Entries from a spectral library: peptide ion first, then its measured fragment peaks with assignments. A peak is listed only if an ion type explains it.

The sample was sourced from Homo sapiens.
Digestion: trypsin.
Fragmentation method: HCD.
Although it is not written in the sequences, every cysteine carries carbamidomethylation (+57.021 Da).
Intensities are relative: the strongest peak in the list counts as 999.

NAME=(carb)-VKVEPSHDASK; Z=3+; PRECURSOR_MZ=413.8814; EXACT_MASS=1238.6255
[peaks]
m=969.4608 h=42 y9
m=870.3930 h=48 y8
m=852.3854 h=56 y8-H2O
m=741.3524 h=373 y7
m=723.3413 h=55 y7-H2O
m=644.2994 h=98 y6
m=595.2462 h=51 int. PSHDAS
m=557.2673 h=100 y5
m=549.2830 h=52 y10++
m=508.2144 h=52 int. PSHDA
m=499.2863 h=28 b4
m=485.2338 h=21 y9++
m=437.1774 h=82 int. PSHD
m=426.6952 h=136 y8-H2O++
m=420.2085 h=111 y4
m=411.1620 h=29 int. SHDA
m=371.1797 h=229 y7++
m=366.5245 h=29 y10+++
m=357.2142 h=34 int. KVE
m=340.1248 h=52 int. SHD
m=324.1302 h=21 int. HDA
m=322.1494 h=21 int. PSH
m=322.1141 h=25 int. SHD-H2O
m=305.1819 h=68 y3
m=279.1372 h=46 y5++
m=254.1497 h=43 b2-NH3
m=234.1448 h=71 y2
m=216.1339 h=23 y2-H2O
m=147.1128 h=195 y1
m=143.0814 h=57 b1
m=130.0862 h=138 y1-NH3
m=129.1022 h=999 y1-H2O
m=115.0864 h=150 a1
m=110.0711 h=107 imm. H
Confidence: 0.99